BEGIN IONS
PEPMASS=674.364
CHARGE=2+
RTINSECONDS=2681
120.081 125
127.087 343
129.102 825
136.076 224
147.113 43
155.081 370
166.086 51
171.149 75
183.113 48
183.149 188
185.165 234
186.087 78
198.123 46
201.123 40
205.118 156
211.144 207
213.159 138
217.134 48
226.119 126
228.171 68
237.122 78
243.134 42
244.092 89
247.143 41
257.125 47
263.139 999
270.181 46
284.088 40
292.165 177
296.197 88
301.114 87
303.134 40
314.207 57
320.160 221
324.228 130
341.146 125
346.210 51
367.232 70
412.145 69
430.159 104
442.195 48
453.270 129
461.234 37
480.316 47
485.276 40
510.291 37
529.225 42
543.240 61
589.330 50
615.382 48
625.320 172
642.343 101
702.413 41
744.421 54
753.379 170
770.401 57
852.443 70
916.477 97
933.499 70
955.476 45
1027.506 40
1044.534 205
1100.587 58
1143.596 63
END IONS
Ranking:
- YKPIIEGDQVVS (moderate)
Measured neutral mass: 1346.713 Da
Peak labels:
205.118,y2
292.165,b2
615.382,b5
744.421,b6
916.477,b8
1044.534,b9
1143.596,b10
485.276,b4-NH3
1027.506,b9-NH3
136.076,imm Y

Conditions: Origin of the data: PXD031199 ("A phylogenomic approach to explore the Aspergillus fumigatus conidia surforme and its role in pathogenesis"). The sample: material: conidial surface peptides (trypsin shaving); medium: potato dextrose agar. Digestion was done with trypsin. Instrument | Q Exactive HF.